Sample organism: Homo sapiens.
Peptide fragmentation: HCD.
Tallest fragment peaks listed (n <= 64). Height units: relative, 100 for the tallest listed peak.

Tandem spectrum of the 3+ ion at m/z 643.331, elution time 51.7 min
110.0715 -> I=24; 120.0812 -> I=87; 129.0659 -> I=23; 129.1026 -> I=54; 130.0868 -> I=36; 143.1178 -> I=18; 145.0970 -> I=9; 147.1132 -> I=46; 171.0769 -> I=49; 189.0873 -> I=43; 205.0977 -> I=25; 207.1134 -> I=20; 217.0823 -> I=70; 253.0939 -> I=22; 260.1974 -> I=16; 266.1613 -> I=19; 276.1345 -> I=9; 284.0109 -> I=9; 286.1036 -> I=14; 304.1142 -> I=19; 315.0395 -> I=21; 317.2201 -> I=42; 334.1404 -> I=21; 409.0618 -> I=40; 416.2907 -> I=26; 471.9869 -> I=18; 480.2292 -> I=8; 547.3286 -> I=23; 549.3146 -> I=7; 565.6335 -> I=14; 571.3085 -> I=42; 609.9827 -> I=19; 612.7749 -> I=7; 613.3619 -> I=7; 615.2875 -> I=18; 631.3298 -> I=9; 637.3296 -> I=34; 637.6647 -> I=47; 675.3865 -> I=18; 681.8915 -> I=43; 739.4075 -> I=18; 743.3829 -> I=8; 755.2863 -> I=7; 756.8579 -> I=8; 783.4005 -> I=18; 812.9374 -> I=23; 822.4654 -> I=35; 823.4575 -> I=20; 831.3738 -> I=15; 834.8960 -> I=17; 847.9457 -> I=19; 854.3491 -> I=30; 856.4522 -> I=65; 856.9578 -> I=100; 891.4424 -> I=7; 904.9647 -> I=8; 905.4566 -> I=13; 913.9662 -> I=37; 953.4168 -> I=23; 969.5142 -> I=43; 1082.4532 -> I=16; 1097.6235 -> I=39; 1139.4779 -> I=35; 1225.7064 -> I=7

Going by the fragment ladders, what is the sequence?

The precursor ion at m/z 643.331 carries charge 3+, so its neutral mass is 1926.971 Da.

y fragments, read from the C-terminus, starting with one water and one proton (19.018):
y1 147.1132: +128.0954 = K
y2 260.1974: +113.0842 = L/I
y3 317.2201: +57.0227 = G
y4 416.2907: +99.0706 = V
y5 547.3286: +131.0379 = M
y6 675.3865: +128.0579 = Q
y7 822.4654: +147.0789 = F
y8 969.5142: +147.0488 = F
y9 1097.6235: +128.1093 = K
y10 1225.7064: +128.0829 = K
End of the y ladder to MH+: 702.27 = a stretch of undetermined residues

Reading the b ions from the N-terminus, with a proton (1.007) as the start:
b2 217.0823: +216.0750 = possibly D + T, or E + S
b3 304.1142: +87.0319 = S
b? 831.3738: +527.2596 = a stretch of undetermined residues

Joining the ladders at b 304.1142 and y 1225.7064: 399.17 = a stretch of undetermined residues

Putting the steps together: [gap 216.0750]S[gap 399.17]KKFFQMVGLK. This is not a full sequence. Leu and Ile weigh the same, so both are written L.

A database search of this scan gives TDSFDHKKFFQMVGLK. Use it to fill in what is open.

- TD: calculated 216.075, observed 216.0750
- FDH: calculated 399.154, observed 399.17
Its calculated mass is 1926.966 Da, and the precursor gives 1926.971.

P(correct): 99%
Fragment assignments:
mz,ion
110.0715,imm(H)
120.0812,imm(F)
129.1026,y1-H2O
130.0868,y1-NH3
147.1132,y1
189.0873,a2
217.0823,b2
253.0939,int(DH)
260.1974,y2
266.1613,int(HK)
276.1345,int(FQ)
286.1036,b3-H2O
304.1142,b3
317.2201,y3
416.2907,y4
480.2292,b8++
547.3286,y5
549.3146,y9++
571.3085,y14+++
613.3619,y10++
637.3296,precursor-H2O+++
637.6647,precursor-NH3+++
675.3865,y6
681.8915,y11++
739.4075,y12++
756.8579,b12++
812.9374,y13++
822.4654,y7
831.3738,b7
834.8960,b14++
847.9457,y14-NH3++
856.4522,y14++
856.9578,y14++ M+1
891.4424,b15++
904.9647,y15-H2O++
905.4566,y15-NH3++
913.9662,y15++
969.5142,y8
1097.6235,y9
1225.7064,y10